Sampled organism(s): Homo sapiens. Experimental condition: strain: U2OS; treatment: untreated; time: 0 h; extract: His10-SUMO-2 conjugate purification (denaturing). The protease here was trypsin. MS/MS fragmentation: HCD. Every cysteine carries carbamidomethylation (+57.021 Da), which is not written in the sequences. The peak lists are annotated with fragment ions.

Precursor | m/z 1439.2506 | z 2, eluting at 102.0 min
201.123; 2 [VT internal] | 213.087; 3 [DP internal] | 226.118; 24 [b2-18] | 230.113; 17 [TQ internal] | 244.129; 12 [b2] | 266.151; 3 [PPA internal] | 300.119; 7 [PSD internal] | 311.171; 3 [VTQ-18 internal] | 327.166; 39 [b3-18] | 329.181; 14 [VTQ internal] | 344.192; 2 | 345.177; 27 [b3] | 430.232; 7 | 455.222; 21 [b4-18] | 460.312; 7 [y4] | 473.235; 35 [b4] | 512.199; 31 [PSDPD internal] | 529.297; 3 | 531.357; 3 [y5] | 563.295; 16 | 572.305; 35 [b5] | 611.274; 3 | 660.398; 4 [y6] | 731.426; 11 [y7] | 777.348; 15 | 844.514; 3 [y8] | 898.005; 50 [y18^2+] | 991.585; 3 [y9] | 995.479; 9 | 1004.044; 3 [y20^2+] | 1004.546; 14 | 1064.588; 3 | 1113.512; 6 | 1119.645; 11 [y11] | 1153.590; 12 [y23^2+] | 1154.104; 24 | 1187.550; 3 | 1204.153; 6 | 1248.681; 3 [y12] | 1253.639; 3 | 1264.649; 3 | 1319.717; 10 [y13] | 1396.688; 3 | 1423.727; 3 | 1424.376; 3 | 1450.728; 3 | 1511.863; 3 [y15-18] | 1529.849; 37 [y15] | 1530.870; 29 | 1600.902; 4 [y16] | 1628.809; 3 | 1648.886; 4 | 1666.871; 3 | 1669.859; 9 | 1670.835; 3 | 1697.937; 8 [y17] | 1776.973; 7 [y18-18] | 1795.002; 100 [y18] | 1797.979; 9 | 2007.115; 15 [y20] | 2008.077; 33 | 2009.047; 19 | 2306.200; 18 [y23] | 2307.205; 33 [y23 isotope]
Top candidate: [Carbamyl]-TVTQVPSDPDPPAPLAEGAFLAEASLLK
Confidence in the match: 99%
Modified residues: carbamylation on the N-terminus
Formula: C129H205N31O43
Intensity explained: 72%
Backbone bonds with an ion: 18 of 27
Source protein: Zinc finger protein 687 (ZNF687, Q8N1G0)
Protein positions: 345-372
Organism: Homo sapiens
Precursor neutral mass: 2876.487 Da
Order taken from the database: T1-V2, P6-D8, P9-D10, P14-L15, G18-A19, S25-K28